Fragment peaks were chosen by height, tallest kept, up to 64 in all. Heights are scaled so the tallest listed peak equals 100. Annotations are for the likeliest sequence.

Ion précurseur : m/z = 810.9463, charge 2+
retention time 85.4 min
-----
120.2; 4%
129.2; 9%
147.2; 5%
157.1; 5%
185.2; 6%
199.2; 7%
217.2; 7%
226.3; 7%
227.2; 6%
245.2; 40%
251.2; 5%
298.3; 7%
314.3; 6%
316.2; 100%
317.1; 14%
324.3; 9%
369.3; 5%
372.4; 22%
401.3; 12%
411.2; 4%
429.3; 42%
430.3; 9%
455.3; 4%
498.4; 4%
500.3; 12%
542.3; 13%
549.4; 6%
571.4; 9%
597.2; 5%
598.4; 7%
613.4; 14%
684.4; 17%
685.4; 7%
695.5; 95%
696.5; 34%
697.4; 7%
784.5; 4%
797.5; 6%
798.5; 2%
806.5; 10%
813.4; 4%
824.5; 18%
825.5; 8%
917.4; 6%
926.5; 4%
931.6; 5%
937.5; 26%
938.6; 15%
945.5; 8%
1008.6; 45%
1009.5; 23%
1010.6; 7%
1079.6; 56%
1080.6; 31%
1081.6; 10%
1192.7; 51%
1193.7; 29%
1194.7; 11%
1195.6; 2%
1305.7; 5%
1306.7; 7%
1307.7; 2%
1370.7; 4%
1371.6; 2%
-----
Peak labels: 147.2 is y1 +K; 372.4 is y3 +PK; 598.4 is y5 +PE; 695.5 is y6 +P; 824.5 is y7 +E; 937.5 is y8 +L; 1008.6 is y9 +A; 1079.6 is y10 +A; 1192.7 is y11 +L; 1305.7 is y12 +I; 245.2 is b2 +DE; 316.2 is b3 +A; 429.3 is b4 +I; 542.3 is b5 +L; 613.4 is b6 +A; 684.4 is b7 +A; 797.5 is b8 +L; 926.5 is b9 +E; 129.2 is y1-H2O; 806.5 is y7-H2O; 298.3 is b3-H2O; 411.2 is b4-H2O; 217.2 is a2; 401.3 is a4; 430.3 is b4 13C; 685.4 is b7 13C; 696.5 is y6 13C; 798.5 is b8 13C; 825.5 is y7 13C; 938.6 is y8 13C; 1009.5 is y9 13C; 1080.6 is y10 13C; 1193.7 is y11 13C
First choice: DEAILAALEPPEPKK (confidence 99%)
Mods: none; Chemical formula: C73H121N17O24; Protein's organism: Homo sapiens; Observed mass: 1619.878 Da

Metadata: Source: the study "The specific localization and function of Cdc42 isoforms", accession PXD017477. This one is from Homo sapiens. Enzyme used for proteolysis: trypsin. How were the spectra acquired? On Orbitrap Fusion, using HCD. Expect fragment mass errors of up to 0.5 m/z.